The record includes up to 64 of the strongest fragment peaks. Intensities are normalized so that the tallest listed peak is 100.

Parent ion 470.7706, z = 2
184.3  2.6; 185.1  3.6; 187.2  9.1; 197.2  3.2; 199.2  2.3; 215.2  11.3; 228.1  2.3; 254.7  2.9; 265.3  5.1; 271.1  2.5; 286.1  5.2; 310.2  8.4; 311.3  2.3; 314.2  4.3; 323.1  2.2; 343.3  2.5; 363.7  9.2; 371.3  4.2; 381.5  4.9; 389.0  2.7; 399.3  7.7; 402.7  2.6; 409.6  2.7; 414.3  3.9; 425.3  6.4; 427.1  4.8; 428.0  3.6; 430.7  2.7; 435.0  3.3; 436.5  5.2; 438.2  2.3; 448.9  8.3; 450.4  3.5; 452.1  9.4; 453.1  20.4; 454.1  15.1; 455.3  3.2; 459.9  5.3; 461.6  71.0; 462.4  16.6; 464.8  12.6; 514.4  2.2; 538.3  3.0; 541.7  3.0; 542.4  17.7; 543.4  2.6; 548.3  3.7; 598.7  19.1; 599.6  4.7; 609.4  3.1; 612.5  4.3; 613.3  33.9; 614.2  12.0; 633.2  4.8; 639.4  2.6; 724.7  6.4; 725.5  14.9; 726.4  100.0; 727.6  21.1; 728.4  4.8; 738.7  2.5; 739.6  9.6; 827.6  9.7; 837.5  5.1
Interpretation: LTLADIER[+10.0083]
Confidence: firm, 99%
Elemental formula: C34[13C]6H71N7[15N]4O14; Theoretical neutral mass: 939.5265 Da; Error: +0.2 ppm; Intensity explained: 56%; Cleavages seen: 7 of 7; Protein match: Electrogenic aspartate/glutamate antiporter SLC25A12, mitochondrial (Slc25a12, Q8BH59); Protein positions: 284-291; Organism: Mus musculus; Precursor neutral mass: 939.527 Da; Stretches of unproven order: none
Assigned peaks:
mz,ion
185.1,y1
187.2,a2
197.2,b2-H2O
215.2,b2
310.2,b3-H2O
314.2,y2
363.7,y6 2+
371.3,a4
399.3,b4
461.6,p-H2O 2+
514.4,b5
542.4,y4
543.4,y4 isotope
609.4,b6-H2O
613.3,y5
614.2,y5 isotope
726.4,y6
727.6,y6 isotope
827.6,y7

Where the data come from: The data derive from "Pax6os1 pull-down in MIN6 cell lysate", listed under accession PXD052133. Biological source: Mus musculus. RNA pull-down to identify proteins binding the lncRNA Pax6os1 in the mouse insulinoma beta cell line MIN6. In vitro transcribed aptamer-tagged Pax6os1 or a control Slc16a1 3' UTR RNA was incubated with heavy or light SILAC-labelled MIN6 lysates respectively, and the eluates were mixed and analysed in two replicate sets. Conditions of this sample: strain: MIN6; material: cell lysate; treatment: RNA pull-down; bait: Pax6os1 (heavy) mixed with Slc16a1 3' UTR control (light). Digested with trypsin. The measurements used Orbitrap Fusion as the mass spectrometer and CID for fragmentation. Fragment m/z values are accurate only to about 0.5.